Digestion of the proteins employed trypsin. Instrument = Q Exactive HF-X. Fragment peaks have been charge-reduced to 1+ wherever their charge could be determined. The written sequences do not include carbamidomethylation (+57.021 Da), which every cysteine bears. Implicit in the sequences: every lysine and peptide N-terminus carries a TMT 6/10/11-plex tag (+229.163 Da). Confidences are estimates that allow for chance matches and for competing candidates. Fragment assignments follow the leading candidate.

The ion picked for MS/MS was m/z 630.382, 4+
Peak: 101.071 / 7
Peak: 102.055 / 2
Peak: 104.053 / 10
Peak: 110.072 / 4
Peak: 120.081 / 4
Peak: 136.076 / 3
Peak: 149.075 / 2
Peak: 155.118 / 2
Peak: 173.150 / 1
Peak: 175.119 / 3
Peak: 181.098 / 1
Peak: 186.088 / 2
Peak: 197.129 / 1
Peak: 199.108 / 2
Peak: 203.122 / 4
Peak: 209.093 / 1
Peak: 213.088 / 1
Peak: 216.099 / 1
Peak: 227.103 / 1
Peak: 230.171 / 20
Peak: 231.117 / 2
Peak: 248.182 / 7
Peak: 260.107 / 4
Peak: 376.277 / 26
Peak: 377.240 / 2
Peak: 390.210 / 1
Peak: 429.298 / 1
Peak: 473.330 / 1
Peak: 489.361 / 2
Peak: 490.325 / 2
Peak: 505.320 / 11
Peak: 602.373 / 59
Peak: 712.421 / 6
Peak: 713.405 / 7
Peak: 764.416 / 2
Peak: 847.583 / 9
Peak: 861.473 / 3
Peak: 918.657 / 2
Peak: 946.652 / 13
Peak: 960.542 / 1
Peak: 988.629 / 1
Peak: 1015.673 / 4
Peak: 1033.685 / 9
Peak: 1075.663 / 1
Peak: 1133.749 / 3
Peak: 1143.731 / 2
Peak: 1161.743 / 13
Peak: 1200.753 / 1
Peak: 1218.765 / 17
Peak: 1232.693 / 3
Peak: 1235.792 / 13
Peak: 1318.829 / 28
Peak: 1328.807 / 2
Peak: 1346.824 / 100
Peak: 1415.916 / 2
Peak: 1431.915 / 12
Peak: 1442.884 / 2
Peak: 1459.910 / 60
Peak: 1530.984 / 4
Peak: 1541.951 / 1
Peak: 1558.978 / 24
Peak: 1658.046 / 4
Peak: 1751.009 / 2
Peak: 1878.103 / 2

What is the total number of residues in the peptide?
16 residues long.

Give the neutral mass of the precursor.
Neutral mass: 2517.499 Da; formula: (m/z − 1.00728) × 4.

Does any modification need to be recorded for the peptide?
Negative.

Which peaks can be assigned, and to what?
y1+ +K 376.277
y2+ +E 505.320
y3+ +P 602.373
y5+ +MQ 861.473
y6+ +V 960.542
b1+ +F 377.240
b2+ +L 490.325
b3+ +K 847.583
b4+ +V 946.652
b5+ +S 1033.685
b6+ +Q 1161.743
b7+ +G 1218.765
b8+ +Q 1346.824
b9+ +L 1459.910
b10+ +V 1558.978
b11+ +V 1658.046
y4-H2O+ 712.421
y4-NH3+ 713.405
b5-H2O+ 1015.673
b6-H2O+ 1143.731
b7-H2O+ 1200.753
b8-H2O+ 1328.807
b9-NH3+ 1442.884
b10-NH3+ 1541.951
a4+ 918.657
a6+ 1133.749
a8+ 1318.829
a9+ 1431.915
a10+ 1530.984
internal QG 186.088
internal PE-CO 199.108
internal VM-CO 203.122
internal PE-H2O 209.093
internal SQ 216.099
internal PE 227.103
internal VM 231.117
internal MQ 260.107
immonium Q 101.071
immonium E 102.055
immonium M 104.053
immonium F 120.081
whole tag 230.171

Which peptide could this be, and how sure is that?
FLKVSQGQLVVMQPEK
Conf.: confident, 99%

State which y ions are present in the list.
y1, y2, y3, y5 and y6.

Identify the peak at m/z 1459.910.
The signal at m/z 1459.910 corresponds to b9+, namely the first 9 residues (FLKVSQGQL), charge 1+.

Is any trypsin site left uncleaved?
1, namely after K3.

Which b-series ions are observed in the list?
b1, b2, b3, b4, b5, b6, b7, b8, b9, b10 and b11.